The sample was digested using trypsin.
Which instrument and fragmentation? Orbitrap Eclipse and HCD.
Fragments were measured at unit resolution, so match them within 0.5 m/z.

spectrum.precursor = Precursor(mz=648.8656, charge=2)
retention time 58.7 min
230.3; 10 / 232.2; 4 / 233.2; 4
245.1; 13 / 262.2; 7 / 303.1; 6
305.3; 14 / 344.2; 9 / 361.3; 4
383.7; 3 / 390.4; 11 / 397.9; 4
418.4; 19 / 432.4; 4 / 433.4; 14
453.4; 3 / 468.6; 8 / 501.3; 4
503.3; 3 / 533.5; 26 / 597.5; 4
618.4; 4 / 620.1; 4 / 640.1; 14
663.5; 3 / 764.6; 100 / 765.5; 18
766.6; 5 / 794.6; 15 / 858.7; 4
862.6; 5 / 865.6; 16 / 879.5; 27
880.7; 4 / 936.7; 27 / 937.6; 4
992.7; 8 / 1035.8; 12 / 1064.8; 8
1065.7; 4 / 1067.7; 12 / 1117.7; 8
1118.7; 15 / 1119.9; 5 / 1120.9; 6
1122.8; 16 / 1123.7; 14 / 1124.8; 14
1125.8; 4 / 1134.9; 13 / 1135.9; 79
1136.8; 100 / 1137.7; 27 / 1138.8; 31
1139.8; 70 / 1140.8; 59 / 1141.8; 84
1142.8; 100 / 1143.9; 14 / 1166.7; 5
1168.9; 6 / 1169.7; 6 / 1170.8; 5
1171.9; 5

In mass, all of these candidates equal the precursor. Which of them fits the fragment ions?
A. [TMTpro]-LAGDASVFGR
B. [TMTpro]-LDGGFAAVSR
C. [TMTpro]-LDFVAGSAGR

The answer is B.

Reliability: high
Fragment matches: {"262.2": "y2", "361.3": "y3", "390.4": "a1", "418.4": "b1", "432.4": "y4", "533.5": "b2", "640.1": "precursor-H2O²⁺", "764.6": "y8", "765.5": "y8 M+1", "794.6": "b5", "862.6": "y9-NH3", "865.6": "b6", "879.5": "y9", "880.7": "y9 M+1", "936.7": "b7", "937.6": "b7 M+1", "1035.8": "b8", "1122.8": "b9", "1123.7": "b9 M+1"}